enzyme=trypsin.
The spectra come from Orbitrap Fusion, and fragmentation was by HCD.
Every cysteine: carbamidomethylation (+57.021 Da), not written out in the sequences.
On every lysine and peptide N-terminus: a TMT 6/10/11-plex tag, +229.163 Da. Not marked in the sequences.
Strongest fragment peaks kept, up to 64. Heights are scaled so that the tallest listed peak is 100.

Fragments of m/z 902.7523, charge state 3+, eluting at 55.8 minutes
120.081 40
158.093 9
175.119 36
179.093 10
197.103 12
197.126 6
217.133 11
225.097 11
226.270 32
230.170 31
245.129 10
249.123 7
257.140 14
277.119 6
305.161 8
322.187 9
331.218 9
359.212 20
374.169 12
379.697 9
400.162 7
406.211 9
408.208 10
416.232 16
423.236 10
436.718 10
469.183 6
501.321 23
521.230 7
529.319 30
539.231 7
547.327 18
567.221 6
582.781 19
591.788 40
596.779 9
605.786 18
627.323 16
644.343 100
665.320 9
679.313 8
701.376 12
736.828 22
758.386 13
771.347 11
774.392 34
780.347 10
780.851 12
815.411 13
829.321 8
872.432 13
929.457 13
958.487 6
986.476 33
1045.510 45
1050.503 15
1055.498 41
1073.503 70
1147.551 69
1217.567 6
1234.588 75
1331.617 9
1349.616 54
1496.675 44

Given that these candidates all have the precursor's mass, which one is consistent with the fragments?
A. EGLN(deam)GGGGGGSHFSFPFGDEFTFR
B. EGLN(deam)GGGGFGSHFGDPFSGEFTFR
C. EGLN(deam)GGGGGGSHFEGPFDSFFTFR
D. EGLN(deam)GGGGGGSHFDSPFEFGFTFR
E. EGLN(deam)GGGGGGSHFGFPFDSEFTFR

D; EGLN(deam)GGGGGGSHFDSPFEFGFTFR.

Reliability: confident
Explained peaks: 644.343: b4, 1234.588: y10, 1073.503: b11, 1147.551: y9, 1349.616: y11, 1045.510: a11, 1496.675: y12, 1055.498: b11-H2O, 120.081: immonium F, 175.119: y1, 774.392: y6, 986.476: b10, 230.170: intact tag, 529.319: b3, 501.321: a3, 736.828: b14 2+, 359.212: b1, 605.786: b12 2+, 416.232: b2, 627.323: y5, 1050.503: y8, 872.432: b8, 929.457: b9, 815.411: b7, 758.386: b6, 780.851: b15 2+ 13C, 374.169: internal-PFE, 197.103: internal-SH-CO, 701.376: b5, 217.133: internal-PF-CO, 771.347: b15-H2O 2+, 225.097: internal-SH, 780.347: b15 2+, 423.236: y3, 245.129: internal-PF, 322.187: y2, 596.779: b12-H2O 2+, 331.218: a1, 406.211: y3-NH3, 158.093: y1-NH3, 1331.617: y11-H2O, 679.313: b13 2+, 305.161: y2-NH3, 400.162: internal-HFD, 249.123: internal-FT, 1217.567: y10-NH3, 277.119: internal-FE